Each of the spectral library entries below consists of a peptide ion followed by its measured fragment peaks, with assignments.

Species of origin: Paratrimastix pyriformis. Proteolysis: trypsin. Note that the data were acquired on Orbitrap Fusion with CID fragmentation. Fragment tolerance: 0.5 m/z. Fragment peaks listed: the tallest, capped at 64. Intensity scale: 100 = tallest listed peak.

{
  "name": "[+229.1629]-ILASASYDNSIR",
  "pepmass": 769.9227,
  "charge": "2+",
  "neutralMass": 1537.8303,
  "x": [230.20, 272.13, 315.44, 316.35, 343.30, 344.19, 385.33, 456.42, 457.47, 472.28, 489.19, 490.09, 504.34, 527.34, 528.28, 613.23, 614.26, 616.14, 626.99, 670.44, 672.78, 681.82, 685.31, 686.24, 689.17, 702.68, 708.14, 717.32, 720.31, 723.71, 726.17, 728.43, 729.08, 729.83, 738.48, 743.45, 749.25, 750.48, 752.68, 753.83, 755.45, 758.07, 761.51, 812.36, 840.68, 855.37, 1012.50, 1013.36, 1036.35, 1037.26, 1050.58, 1051.57, 1083.47, 1084.62, 1165.87, 1196.71, 1197.68, 1310.92, 1365.75, 1381.70, 1382.75, 1383.89, 1384.85, 1385.80],
  "height": [17, 9, 23, 12, 40, 13, 23, 24, 11, 11, 64, 34, 20, 16, 11, 11, 22, 11, 9, 18, 18, 63, 14, 10, 10, 11, 10, 96, 10, 9, 11, 11, 18, 100, 20, 9, 35, 25, 51, 25, 43, 9, 92, 10, 10, 13, 15, 23, 15, 11, 33, 58, 16, 44, 10, 25, 60, 14, 11, 14, 16, 10, 14, 11],
  "assignment": ["", "", "a1", "", "b1", "", "", "b2", "", "y4-NH3", "y4", "", "", "b3", "", "", "b4", "", "", "", "", "", "b5", "", "", "", "", "", "", "", "", "", "", "", "", "", "", "", "", "", "", "", "", "", "", "", "y9", "", "", "", "b8", "", "y10", "", "", "y11", "", "", "", "", "", "", "", ""]
}
How sure: almost certain